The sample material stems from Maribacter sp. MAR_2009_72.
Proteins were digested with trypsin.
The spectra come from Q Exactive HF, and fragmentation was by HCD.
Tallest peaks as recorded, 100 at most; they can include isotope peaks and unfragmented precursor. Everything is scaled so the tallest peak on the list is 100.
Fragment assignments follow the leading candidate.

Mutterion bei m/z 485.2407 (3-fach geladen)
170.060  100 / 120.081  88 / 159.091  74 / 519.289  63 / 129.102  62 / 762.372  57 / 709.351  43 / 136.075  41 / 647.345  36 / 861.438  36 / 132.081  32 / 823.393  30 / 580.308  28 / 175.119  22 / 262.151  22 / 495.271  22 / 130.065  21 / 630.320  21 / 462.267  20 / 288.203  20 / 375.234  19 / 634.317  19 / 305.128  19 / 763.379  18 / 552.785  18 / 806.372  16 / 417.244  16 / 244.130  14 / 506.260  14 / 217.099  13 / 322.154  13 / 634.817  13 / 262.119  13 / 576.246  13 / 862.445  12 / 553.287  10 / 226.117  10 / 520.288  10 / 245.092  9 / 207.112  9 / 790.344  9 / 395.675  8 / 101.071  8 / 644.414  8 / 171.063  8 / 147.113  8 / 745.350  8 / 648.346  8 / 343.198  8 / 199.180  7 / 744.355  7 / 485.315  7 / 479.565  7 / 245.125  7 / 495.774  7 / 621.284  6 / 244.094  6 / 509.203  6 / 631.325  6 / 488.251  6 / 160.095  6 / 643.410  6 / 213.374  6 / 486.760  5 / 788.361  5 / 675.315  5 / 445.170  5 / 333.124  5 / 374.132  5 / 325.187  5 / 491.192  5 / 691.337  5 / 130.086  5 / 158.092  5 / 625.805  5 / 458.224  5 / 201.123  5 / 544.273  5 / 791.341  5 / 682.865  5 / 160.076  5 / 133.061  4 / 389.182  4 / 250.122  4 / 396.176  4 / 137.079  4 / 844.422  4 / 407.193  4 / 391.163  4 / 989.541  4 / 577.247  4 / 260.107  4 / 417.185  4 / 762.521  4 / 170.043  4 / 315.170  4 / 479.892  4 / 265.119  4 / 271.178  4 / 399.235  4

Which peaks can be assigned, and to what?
{"101.071": "imm. Q", "136.075": "imm. Y", "137.079": "imm. Y iso1", "158.092": "y1-NH3", "159.091": "imm. W", "160.095": "imm. W iso1", "175.119": "y1", "201.123": "internal SL", "244.094": "internal DQ", "244.130": "internal DK", "245.125": "y2-NH3", "262.151": "y2", "315.170": "y6-H2O²⁺", "322.154": "a2", "343.198": "internal DKV", "375.234": "y3", "395.675": "b6-NH3²⁺", "396.176": "b6-NH3²⁺ iso1", "407.193": "internal YDK", "458.224": "internal DKVD", "462.267": "y4", "479.565": "parent-NH3³⁺", "495.271": "y9²⁺", "495.774": "y9²⁺ iso1", "506.260": "internal YDKV", "519.289": "y5", "520.288": "y5 iso1", "544.273": "y10-NH3²⁺", "552.785": "y10²⁺", "553.287": "y10²⁺ iso1", "576.246": "b4-NH3", "577.247": "b4-NH3 iso1", "625.805": "y11-NH3²⁺", "630.320": "y6-NH3", "631.325": "y6-NH3 iso1", "634.317": "y11²⁺", "634.817": "y11²⁺ iso1", "647.345": "y6", "648.346": "y6 iso1", "675.315": "b5-NH3", "744.355": "y7-H2O", "745.350": "y7-NH3", "762.372": "y7", "763.379": "y7 iso1", "790.344": "b6-NH3", "791.341": "b6-NH3 iso1", "844.422": "y8-NH3", "861.438": "y8", "862.445": "y8 iso1", "989.541": "y9"}

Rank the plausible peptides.
WYDKVDQGSLSR (high)

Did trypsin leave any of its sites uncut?
It contains 1, located after K4.